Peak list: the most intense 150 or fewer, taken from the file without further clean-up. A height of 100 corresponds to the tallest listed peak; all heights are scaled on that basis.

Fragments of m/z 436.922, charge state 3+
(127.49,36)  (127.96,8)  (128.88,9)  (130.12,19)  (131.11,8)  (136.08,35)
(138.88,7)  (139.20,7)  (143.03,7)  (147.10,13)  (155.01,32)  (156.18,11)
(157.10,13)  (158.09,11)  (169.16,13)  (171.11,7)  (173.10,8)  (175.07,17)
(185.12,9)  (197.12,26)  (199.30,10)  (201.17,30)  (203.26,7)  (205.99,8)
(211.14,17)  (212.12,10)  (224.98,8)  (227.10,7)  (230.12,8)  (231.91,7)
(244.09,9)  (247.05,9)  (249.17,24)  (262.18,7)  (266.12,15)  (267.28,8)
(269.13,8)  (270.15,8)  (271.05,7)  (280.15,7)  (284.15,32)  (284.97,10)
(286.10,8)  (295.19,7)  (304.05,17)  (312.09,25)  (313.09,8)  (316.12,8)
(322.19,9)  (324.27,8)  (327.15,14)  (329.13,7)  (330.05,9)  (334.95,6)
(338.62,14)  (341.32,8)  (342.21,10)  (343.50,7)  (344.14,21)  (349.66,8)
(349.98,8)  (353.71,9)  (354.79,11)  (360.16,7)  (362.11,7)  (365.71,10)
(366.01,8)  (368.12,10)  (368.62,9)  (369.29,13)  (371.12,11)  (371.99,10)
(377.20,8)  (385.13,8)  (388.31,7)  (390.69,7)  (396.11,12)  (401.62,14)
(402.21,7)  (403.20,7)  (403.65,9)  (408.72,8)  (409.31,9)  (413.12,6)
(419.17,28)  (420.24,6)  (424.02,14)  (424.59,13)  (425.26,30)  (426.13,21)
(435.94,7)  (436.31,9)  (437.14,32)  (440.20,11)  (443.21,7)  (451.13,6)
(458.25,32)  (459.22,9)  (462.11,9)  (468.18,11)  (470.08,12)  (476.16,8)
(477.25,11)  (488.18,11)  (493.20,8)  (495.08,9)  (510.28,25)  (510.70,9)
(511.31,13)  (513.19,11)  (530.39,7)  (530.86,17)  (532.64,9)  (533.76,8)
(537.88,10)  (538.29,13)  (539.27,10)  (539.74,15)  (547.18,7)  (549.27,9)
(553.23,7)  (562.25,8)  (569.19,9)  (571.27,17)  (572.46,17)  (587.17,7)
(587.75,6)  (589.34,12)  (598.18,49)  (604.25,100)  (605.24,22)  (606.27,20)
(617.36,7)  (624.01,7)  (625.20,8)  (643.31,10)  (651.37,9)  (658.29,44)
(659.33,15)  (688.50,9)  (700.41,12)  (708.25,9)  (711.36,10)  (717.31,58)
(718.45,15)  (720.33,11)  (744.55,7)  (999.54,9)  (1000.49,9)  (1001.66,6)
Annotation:
* 147.10 = y1
* 284.15 = y2
* 371.12 = y3
* 458.25 = y4
* 571.27 = y5
* 658.29 = y6
* 999.54 = y9
* 598.18 = y11 2+
* 211.14 = b2
* 425.26 = b4
* 538.29 = b5
* 651.37 = b6
* 130.12 = y1-NH3
* 266.12 = y2-H2O
* 440.20 = y4-H2O
* 459.22 = y4 13C
* 659.33 = y6 13C
Candidates, best first:
1. LPVDLLSLSSHK (0.99)
Modifications: none
Molecular formula: C59H101N15O18
Bonds covered: 11 of 11
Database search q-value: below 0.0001
From protein: cysteine desulfurase (Tery_1872, Q114E6)
Organism: Trichodesmium erythraeum
Precursor neutral mass: 1307.744 Da
Residues the ladder does not order: none

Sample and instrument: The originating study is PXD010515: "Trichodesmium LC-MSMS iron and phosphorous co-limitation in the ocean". In terms of species, the sample is from Trichodesmium erythraeum IMS101. The sample: strain: IMS101. Digested with trypsin. The instrument used was Orbitrap Fusion. Fragment masses are of low resolution, good to about 0.5 m/z.